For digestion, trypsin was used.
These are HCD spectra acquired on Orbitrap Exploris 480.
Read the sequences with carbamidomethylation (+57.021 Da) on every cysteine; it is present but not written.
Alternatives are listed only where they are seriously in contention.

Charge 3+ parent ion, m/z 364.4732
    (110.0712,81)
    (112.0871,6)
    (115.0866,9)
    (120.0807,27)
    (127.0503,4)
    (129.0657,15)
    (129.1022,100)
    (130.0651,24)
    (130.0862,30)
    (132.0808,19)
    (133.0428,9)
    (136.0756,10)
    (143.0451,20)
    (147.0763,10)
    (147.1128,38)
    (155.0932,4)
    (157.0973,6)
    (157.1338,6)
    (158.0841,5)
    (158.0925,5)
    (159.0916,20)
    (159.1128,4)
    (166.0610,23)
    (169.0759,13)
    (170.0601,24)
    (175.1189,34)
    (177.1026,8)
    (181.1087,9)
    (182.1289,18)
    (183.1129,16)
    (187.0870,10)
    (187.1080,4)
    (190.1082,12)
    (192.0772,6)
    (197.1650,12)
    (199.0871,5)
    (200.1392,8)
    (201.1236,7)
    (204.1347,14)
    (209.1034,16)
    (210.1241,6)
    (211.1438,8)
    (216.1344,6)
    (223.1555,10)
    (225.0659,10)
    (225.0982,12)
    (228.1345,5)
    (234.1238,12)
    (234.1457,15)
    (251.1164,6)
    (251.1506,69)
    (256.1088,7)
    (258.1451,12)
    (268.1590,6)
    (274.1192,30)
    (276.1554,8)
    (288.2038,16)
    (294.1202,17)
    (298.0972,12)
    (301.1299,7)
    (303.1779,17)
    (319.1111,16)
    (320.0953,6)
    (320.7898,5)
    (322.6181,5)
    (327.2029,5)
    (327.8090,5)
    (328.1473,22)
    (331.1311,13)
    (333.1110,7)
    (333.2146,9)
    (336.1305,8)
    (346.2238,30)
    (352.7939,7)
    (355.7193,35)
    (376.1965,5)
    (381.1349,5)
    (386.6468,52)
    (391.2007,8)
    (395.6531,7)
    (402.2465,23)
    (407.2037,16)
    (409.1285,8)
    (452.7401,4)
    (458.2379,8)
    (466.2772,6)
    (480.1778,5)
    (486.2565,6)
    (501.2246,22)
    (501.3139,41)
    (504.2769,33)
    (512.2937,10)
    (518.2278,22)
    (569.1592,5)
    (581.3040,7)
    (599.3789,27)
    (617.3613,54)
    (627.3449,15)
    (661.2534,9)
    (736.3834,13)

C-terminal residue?
Lysine, symbol K.

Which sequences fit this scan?
#1 DWECHCGK (almost certain)

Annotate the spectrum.
110.0712 imm. H; 129.1022 y(1)-H2O; 130.0862 y(1)-NH3; 133.0428 imm. C(cam); 147.1128 y(1); 159.0916 imm. W; 187.1080 y(2)-NH3; 204.1347 y(2); 251.1164 y(4)++; 274.1192 a(2); 322.6181 y(5)-NH3++; 331.1311 y(5)++; 386.6468 y(6)-H2O++; 395.6531 y(6)++; 480.1778 y(7)-NH3++; 501.2246 y(4); 661.2534 y(5)

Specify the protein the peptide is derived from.
DNA-directed RNA polymerase subunit beta' (rpoC, A0A857DFG1), residues 57 to 64.

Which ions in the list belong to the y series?
y1, y2, y4, y5 and y6.

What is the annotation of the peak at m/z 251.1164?
m/z 251.1164 is due to y(4)++, that is, the last 4 residues (HCGK), charge 2+.